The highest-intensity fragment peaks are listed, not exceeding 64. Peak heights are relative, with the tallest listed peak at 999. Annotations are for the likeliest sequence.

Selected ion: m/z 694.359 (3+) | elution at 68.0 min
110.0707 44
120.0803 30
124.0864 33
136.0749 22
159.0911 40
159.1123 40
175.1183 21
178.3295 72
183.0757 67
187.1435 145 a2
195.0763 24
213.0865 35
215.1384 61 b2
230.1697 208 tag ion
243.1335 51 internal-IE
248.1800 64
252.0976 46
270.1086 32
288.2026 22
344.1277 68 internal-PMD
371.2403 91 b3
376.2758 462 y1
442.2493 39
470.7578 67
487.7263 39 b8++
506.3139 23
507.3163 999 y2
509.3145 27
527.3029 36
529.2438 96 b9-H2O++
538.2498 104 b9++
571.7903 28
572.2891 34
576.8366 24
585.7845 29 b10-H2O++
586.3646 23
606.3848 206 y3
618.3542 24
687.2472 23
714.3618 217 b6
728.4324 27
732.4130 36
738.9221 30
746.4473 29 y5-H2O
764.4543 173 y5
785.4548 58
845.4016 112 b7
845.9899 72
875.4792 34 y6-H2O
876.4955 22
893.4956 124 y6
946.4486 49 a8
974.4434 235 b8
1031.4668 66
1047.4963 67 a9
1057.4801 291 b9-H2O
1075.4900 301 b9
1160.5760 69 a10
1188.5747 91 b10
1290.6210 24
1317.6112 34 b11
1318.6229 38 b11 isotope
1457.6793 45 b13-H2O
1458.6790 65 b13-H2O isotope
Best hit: TIRPMDMETIEASVMK[TMT6plex]
Probability correct: 99%
Mods: a TMT 6/10/11-plex tag on K16; Explained intensity: 78%; Cleavages seen: 11 of 15; Taxon: Homo sapiens; Neutral mass: 2080.055 Da

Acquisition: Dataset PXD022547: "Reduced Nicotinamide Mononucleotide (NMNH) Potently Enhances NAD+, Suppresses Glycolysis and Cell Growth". Sample species: Homo sapiens. Conditions of this sample: material: cultured cells. The digest was prepared with trypsin. Tandem mass spectra were obtained on Orbitrap Fusion Lumos by means of HCD fragmentation.